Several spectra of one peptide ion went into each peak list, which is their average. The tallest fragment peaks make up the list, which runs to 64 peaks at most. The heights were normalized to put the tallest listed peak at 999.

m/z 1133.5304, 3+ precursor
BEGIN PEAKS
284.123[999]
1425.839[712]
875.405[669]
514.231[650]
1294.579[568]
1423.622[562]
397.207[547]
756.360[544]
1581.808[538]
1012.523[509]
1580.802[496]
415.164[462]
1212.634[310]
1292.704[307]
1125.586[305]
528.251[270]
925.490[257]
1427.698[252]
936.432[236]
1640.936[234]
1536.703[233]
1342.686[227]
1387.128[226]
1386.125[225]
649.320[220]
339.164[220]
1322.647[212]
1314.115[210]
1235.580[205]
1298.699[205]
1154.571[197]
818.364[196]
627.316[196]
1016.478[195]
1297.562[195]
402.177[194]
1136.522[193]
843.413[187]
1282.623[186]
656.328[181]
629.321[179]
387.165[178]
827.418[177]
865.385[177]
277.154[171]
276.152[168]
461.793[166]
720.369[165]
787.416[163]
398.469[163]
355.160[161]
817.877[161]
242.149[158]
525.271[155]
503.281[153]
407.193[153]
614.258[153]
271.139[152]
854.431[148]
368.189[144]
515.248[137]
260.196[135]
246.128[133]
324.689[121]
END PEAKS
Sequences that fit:
* IPADMVELANEWHQN[Deamidated]LIESAAEASEELMEK (prob. 50%)
* IPADMVELAN[Deamidated]EWHQNLIESAAEASEELMEK (prob. 45%)
Protein: Elongation factor G (fusA, P0A6M8)
Position in protein: 207-236
Species: Escherichia coli
Marked peaks (top candidate): y2+ at 276.152, internal PAD at 284.123, b4+ at 397.207, y3+ at 407.193, internal PADM at 415.164, internal PADMV at 514.231, b5+ at 528.251, b6+ at 627.316, y5+ at 649.320, b7+ at 756.360, b14++ at 817.877, b14++ M+1 at 818.364, y7+ at 865.385, b15++ at 875.405, y8+ at 936.432, y10+ at 1136.522, y12+ at 1294.579, y13+ at 1423.622, y14+ at 1536.703

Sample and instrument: Source species: Escherichia coli. Fragmented using HCD.